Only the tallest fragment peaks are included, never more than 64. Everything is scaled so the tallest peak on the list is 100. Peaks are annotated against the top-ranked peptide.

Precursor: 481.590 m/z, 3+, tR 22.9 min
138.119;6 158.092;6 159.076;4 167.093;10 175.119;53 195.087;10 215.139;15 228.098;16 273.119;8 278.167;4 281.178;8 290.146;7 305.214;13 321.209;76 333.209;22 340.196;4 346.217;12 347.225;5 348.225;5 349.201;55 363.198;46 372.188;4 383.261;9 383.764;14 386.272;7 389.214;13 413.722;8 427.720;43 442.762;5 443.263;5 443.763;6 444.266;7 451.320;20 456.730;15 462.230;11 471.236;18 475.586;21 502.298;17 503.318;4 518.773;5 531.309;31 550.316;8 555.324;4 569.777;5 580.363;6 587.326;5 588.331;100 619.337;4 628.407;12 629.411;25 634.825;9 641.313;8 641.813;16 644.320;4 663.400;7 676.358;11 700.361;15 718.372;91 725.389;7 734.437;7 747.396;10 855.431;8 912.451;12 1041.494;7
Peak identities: 175.119 y1, 290.146 y2, 389.214 y3, 502.298 y4, 718.372 y6, 855.431 y7, 912.451 y8, 456.730 y8++, 1041.494 y9, 531.309 b2, 588.331 b3, 725.389 b4, 363.198 b4++, 427.720 b5++, 471.236 b6++, 634.825 b9++, 158.092 y1-NH3, 273.119 y2-NH3, 372.188 y3-NH3, 700.361 y6-H2O, 462.230 b6-H2O++, 518.773 b7-H2O++, 503.318 a2, 475.586 precursor-H2O+++, 167.093 int. GH-CO, 195.087 int. GH, 305.214 cleaved tag
Peptide: [TMTpro]-PEGHESLVDR, 0.99
Chemical formula: C55[13C]7H100N16[15N]2O21 | Theoretical neutral mass: 1441.7486 Da | Explained intensity: 57% | Bond coverage: 9 of 9 | Source protein: Valine--tRNA ligase (Vars1, Q9Z1Q9) | Protein's organism: Mus musculus | Precursor neutral mass: 1441.748 Da | Residues the ladder does not order: none

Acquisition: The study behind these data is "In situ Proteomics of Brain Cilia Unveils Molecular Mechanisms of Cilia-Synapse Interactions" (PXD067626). The sample comes from Mus musculus. Sample details: extract: streptavidin-enriched biotinylated proteins; fraction: fraction 1. The protease used was trypsin. The data were collected using HCD fragmentation.